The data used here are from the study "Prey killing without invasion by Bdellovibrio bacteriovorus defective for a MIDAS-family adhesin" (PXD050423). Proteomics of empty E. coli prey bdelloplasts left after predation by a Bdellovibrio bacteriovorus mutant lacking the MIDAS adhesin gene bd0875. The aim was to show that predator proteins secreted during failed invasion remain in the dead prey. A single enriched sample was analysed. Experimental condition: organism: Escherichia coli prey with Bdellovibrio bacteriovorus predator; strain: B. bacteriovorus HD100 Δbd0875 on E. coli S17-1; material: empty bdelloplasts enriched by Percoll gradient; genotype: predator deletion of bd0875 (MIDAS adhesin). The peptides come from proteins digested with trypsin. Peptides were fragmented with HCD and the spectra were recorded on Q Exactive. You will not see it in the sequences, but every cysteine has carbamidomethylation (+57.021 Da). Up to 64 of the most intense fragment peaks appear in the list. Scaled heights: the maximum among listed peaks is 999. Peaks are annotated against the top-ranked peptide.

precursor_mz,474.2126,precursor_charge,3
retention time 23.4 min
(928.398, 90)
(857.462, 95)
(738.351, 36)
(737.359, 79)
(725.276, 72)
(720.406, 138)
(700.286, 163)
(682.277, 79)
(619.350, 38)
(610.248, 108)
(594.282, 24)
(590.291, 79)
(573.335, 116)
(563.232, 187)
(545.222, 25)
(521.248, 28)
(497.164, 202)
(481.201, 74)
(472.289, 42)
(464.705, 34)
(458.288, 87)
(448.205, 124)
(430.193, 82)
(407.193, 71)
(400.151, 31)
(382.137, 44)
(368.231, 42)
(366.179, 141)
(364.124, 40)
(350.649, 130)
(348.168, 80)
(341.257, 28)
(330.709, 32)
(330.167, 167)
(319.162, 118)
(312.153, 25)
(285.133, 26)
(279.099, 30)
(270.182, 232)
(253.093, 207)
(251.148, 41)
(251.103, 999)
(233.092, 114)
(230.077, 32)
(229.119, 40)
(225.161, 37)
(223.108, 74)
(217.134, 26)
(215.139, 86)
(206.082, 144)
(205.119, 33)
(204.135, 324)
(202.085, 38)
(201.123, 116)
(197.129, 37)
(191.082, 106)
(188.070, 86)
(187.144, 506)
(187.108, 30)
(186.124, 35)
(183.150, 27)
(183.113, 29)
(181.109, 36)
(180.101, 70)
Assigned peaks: 204.135 y2 +GK | 319.162 y3 +N(deam) | 448.205 y4 +E | 563.232 y5 +D | 700.286 y6 +H | 350.649 y6^2+ | 407.193 y7^2+ +I | 928.398 y8 +D | 464.705 y8^2+ | 521.248 y9^2+ +L | 279.099 b2 +DY | 186.124 y2-H2O | 187.108 y2-NH3 | 430.193 y4-H2O | 545.222 y5-H2O | 682.277 y6-H2O | 251.103 a2 | 312.153 int TLD-H2O | 330.167 int TLD | 364.124 int HDE-H2O | 366.179 int DIH | 382.137 int HDE | 481.201 int DIHD | 497.164 int HDEN(deam)
Peptide call: DYTLDIHDEN(deam)GK [99%]
Formula: C60H89N15O25
Monoisotopic mass: 1419.6154 Da
Matched intensity: 50%
Bond coverage: 9 of 11
Observed mass: 1419.616 Da